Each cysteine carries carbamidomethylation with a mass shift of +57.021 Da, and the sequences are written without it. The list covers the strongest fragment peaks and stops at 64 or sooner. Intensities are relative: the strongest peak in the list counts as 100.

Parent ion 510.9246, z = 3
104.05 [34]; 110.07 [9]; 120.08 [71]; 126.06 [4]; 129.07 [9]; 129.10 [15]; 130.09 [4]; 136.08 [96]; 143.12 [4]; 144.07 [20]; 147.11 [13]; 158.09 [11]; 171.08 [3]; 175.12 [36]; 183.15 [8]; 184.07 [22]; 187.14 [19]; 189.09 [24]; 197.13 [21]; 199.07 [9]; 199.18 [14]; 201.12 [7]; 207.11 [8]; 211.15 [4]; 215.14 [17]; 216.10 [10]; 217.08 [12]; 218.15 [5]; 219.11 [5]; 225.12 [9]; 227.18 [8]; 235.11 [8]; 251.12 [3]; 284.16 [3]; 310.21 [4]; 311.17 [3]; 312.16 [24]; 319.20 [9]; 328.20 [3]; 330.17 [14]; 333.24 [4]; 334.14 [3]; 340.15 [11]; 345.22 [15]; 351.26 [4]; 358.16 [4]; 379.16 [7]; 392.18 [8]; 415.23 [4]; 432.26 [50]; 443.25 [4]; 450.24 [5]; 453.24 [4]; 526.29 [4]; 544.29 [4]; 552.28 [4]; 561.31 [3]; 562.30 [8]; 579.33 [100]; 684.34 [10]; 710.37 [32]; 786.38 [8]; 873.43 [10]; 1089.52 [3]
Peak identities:
mz,ion
175.12,y1 +R
345.22,y3 +GL
432.26,y4 +S
579.33,y5 +F
710.37,y6 +M
873.43,y7 +Y
217.08,b2 +DT
330.17,b3 +L
443.25,b4 +L
158.09,y1-NH3
328.20,y3-NH3
415.23,y4-NH3
561.31,y5-H2O
562.30,y5-NH3
199.07,b2-H2O
312.16,b3-H2O
526.29,b5-H2O
189.09,a2
187.14,TL-CO internal
197.13,TL-H2O internal
199.18,LL-CO internal
207.11,FS-CO internal
215.14,TL internal
216.10,TN internal
227.18,LL internal
235.11,FS internal
379.16,TNY internal
104.05,imm(M)
120.08,imm(F)
136.08,imm(Y)
Best hit: DTLLTNYMFSGLR
Match probability: 99%
Modified residues: none; Molecular formula: C68H107N17O21S; Error: -1.9 ppm; Explained intensity: 74%; Bond coverage: 9 of 12; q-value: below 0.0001; Protein's organism: Neurospora crassa

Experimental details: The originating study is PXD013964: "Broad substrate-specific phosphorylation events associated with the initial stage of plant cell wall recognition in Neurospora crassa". Material from Neurospora crassa was analysed. The sample: strain: FGSC 2489; genotype: wild type; medium: Vogel's salts, pre-grown on 2% sucrose; treatment: D-xylose; dose: 2 mM; time: 2 minute. Digestion: trypsin. MS used: Q Exactive.